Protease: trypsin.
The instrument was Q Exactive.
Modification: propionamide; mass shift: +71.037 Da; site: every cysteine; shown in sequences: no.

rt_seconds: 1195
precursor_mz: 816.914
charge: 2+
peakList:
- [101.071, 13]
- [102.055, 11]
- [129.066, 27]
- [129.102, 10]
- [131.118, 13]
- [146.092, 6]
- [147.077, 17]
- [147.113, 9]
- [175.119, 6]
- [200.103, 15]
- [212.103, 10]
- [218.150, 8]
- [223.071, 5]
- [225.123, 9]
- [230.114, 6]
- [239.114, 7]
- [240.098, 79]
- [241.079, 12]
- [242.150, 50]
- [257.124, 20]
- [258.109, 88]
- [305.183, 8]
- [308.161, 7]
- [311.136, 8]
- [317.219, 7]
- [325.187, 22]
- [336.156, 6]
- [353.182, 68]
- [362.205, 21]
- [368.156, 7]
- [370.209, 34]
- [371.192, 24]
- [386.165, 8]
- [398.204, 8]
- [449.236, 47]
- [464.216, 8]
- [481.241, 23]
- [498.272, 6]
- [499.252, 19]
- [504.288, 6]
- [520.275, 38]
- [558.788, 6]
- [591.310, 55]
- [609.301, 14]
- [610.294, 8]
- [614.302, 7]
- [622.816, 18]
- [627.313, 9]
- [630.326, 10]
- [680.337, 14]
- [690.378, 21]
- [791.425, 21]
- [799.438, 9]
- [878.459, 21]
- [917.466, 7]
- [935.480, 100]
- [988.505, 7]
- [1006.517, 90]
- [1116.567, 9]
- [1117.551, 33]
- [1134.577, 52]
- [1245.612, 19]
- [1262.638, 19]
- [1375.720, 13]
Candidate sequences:
1. EQLQQAGSTVAASGSAK, 99%
Formula: C66H113N21O27; Calculated monoisotopic mass: 1631.8115 Da; Matched intensity: 85%; Cleavages seen: 15 of 16; Residues the ladder does not order: E1-Q2
Peak annotations: {"Q immonium": 101.071, "a1": 102.055, "internal-AG": 129.066, "y1-H2O": 129.102, "y1": 147.113, "internal-QA": 200.103, "y2": 218.150, "a2": 230.114, "b2-H2O": 240.098, "b2-NH3": 241.079, "internal-QL": 242.150, "internal-QQ": 257.124, "b2": 258.109, "y3": 305.183, "b3-H2O": 353.182, "y4": 362.205, "internal-QLQ": 370.209, "b3": 371.192, "y5": 449.236, "b4-H2O": 481.241, "b4": 499.252, "y6": 520.275, "y13-H2O++": 558.788, "y7": 591.310, "b5-H2O": 609.301, "y14-H2O++": 622.816, "b5": 627.313, "b6-H2O": 680.337, "y8": 690.378, "y9": 791.425, "y10": 878.459, "y11-H2O": 917.466, "y11": 935.480, "y12-H2O": 988.505, "y12": 1006.517, "y13-H2O": 1116.567, "y13-NH3": 1117.551, "y13": 1134.577, "y14-NH3": 1245.612, "y14": 1262.638, "y15": 1375.720}